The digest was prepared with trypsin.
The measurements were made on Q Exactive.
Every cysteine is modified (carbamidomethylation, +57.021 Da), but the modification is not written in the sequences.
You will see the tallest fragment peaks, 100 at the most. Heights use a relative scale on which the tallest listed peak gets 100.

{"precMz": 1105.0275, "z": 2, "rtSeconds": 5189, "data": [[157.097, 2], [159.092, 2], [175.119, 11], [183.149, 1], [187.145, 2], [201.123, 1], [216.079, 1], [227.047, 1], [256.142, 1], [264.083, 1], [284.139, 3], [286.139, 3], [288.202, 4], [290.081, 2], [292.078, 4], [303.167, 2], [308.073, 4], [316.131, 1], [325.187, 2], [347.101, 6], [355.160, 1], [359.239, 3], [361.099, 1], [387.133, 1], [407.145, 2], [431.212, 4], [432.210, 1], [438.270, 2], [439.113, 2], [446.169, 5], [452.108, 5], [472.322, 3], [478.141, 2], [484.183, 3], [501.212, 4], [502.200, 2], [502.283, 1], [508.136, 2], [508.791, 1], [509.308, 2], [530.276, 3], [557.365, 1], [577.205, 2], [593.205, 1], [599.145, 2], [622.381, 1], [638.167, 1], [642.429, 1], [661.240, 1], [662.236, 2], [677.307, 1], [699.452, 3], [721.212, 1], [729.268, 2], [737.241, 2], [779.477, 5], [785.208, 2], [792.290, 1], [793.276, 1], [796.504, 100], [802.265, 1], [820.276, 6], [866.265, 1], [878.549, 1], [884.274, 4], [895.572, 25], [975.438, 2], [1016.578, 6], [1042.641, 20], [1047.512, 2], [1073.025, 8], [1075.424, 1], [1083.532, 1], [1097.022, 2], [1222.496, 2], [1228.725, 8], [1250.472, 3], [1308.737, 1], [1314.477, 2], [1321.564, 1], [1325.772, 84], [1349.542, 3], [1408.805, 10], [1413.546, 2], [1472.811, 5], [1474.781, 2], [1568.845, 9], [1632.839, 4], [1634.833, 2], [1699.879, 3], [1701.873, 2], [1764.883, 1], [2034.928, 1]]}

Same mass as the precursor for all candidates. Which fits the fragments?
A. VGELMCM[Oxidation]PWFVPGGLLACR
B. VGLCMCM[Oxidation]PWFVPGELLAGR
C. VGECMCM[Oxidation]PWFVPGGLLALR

C; VGECMCM[Oxidation]PWFVPGGLLALR. The matched b and y ions number 4 for A, 3 for B and 22 for C.

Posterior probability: 99%
Fragment annotation: y1+ at 175.119, y2+ at 288.202, y3+ at 359.239, y4+ at 472.322, y6+ at 642.429, y7+ at 699.452, y8+ at 796.504, y9+ at 895.572, y10+ at 1042.641, y11+ at 1228.725, y12+ at 1325.772, y13+ at 1472.811, y14+ at 1632.839, b2+ at 157.097, b3+ at 286.139, b4+ at 446.169, b5+ at 577.205, b6+ at 737.241, b7+ at 884.274, b10+ at 1314.477, b11+ at 1413.546, b18+ at 2034.928, y8-NH3+ at 779.477, y9-NH3+ at 878.549, y12-NH3+ at 1308.737, y13-CH4SO+ at 1408.805, y14-CH4SO+ at 1568.845, y15-CH4SO+ at 1699.879, b7-CH4SO+ at 820.276, b7-H2O+ at 866.265, b10-CH4SO+ at 1250.472, b11-CH4SO+ at 1349.542, parent-CH4SO++ at 1073.025, int(PW-CO) at 256.142, int(CM-CO) at 264.083, int(PW) at 284.139, int(EC) at 290.081, int(CM) at 292.078, int(CM[Oxidation]) at 308.073, int(PGGL) at 325.187, int(GEC) at 347.101, int(PGGLL) at 438.270, int(MCM[Oxidation]) at 439.113, int(CMC) at 452.108, int(GECM) at 478.141, int(PGGLLA) at 509.308, int(PWFV) at 530.276, int(CMCM[Oxidation]) at 599.145, immonium W at 159.092